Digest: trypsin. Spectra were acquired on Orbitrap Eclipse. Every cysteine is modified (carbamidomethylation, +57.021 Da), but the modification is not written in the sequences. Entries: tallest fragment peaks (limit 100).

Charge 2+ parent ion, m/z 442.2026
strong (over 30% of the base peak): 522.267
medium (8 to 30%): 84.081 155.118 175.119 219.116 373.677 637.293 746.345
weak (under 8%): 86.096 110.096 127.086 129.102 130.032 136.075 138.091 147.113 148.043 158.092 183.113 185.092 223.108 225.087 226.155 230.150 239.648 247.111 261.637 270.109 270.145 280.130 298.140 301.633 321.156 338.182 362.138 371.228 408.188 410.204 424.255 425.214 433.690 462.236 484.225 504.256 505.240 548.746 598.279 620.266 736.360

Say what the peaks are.
y1 175.119, y2 338.182, y3 425.214, y4 522.267, y4(2+) 261.637, y5 637.293, y6 736.360, b2 247.111, b3 362.138, y1-NH3 158.092, y2-NH3 321.156, y3-NH3 408.188, y4-H2O 504.256, y4-NH3 505.240, y5-NH3 620.266, b2-CH4SO 183.113, b3-CH4SO 298.140, a2 219.116, precursor-CH4SO(2+) 410.204, precursor-NH3(2+) 433.690, int. PS 185.092, Y immonium 136.075

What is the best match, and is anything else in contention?
1. M[Oxidation]VDPSYR - 0.99

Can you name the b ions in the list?
b2 and b3.

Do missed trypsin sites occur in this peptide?
None present.

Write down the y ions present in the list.
y1, y2, y3, y4, y5 and y6.